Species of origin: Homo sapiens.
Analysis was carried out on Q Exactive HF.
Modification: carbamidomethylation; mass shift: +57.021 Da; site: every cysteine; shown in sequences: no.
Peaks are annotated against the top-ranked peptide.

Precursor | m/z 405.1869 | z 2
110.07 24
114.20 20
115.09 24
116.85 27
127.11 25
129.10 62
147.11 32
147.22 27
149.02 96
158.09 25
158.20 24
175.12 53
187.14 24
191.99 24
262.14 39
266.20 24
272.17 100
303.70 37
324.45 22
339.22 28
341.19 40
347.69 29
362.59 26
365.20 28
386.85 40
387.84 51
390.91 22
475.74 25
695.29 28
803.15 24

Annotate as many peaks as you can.
175.12 y1 +R; 272.17 y2 +P; 158.09 y1-NH3; 341.19 y3-H3PO4

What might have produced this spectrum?
NKGAS(+79.97)PR
Probability: 0.99
Also possible: -

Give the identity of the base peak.
m/z 272.17 is assigned as y2, that is, the last 2 residues (PR), charge 1+.

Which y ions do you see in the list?
y1 and y2.